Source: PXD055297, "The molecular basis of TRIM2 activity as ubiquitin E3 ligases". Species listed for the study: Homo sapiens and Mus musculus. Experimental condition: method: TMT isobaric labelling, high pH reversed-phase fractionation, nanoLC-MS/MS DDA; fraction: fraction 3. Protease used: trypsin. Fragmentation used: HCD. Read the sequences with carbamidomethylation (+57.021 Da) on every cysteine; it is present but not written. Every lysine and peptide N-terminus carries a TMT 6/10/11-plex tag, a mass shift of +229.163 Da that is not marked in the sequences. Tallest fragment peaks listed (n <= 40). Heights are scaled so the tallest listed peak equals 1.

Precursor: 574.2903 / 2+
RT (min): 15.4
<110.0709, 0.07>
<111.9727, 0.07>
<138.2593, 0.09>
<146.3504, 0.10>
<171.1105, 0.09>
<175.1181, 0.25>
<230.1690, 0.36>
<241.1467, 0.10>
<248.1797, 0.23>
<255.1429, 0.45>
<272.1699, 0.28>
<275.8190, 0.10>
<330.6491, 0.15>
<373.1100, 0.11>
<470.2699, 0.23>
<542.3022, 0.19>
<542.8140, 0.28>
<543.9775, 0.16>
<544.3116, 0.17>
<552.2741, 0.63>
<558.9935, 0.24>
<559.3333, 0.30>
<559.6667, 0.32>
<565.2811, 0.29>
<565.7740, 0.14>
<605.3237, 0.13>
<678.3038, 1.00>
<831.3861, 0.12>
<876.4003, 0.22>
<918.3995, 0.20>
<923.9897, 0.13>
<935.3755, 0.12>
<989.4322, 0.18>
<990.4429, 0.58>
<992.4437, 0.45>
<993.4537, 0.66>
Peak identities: 175.1181 -> y1, 230.1690 -> tag ion, 255.1429 -> y2-NH3, 272.1699 -> y2, 470.2699 -> y4, 565.2811 -> precursor-H2O++, 565.7740 -> precursor-NH3++, 678.3038 -> b4, 876.4003 -> b6
Possible sequences:
1. SCSNPTPR, strong, 95%
Formula: C43[13C]4H79N14[15N]O16S | Calculated monoisotopic mass: 1146.5654 Da | Precursor mass error: +0.5 ppm | Explained intensity: 35% | Backbone bonds with an ion: 3 of 7 | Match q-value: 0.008 | Stretches of unproven order: S1-N4, P5-T6